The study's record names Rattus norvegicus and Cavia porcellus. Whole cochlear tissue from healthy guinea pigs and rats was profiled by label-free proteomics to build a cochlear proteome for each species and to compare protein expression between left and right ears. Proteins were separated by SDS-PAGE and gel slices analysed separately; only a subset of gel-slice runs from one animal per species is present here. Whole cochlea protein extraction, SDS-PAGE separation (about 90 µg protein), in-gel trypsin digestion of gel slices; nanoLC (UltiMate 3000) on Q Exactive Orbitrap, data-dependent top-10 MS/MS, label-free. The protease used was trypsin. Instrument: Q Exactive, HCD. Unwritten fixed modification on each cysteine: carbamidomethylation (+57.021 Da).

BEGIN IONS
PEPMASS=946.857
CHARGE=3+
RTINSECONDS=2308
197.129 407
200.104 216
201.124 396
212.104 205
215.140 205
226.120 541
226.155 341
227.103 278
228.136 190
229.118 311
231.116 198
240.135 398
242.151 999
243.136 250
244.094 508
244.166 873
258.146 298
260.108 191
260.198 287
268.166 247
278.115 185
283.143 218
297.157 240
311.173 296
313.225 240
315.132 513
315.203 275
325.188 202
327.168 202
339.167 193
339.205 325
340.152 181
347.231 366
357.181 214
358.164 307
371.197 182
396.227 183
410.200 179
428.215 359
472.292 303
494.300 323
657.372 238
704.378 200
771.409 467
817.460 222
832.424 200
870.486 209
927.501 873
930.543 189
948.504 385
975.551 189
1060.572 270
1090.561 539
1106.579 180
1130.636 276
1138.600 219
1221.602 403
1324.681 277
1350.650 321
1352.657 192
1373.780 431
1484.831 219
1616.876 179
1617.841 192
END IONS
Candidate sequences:
1. VAAVSSAGAGPAAVLDQPVHIQEIIEAPK | 90%
Molecular formula: C126H208N34O40 | Monoisotopic mass: 2837.5287 Da | Backbone bonds with an ion: 7 of 28 | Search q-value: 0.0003 | Taxon: Cavia porcellus | Stretches of unproven order: V1-A3, V4-G10, P11-L15, D16-Q17, P18-I21, Q22-E26, P28-K29
Peak annotations: 200.10 int. AGA, 226.12 int. AGP, 226.16 y2-H2O, 240.14 int. PAA, 242.15 b3, 244.17 y2, 258.15 int. AVS, 283.14 int. GAGP, 297.16 int. AGPA, 315.20 y3, 325.19 int. QPV, 339.21 int. PAAV, 357.18 int. LDQ, 704.38 int. PVHIQE, 771.41 b10, 927.50 y8, 1373.78 y12, 1484.83 y13-NH3, 1616.88 y14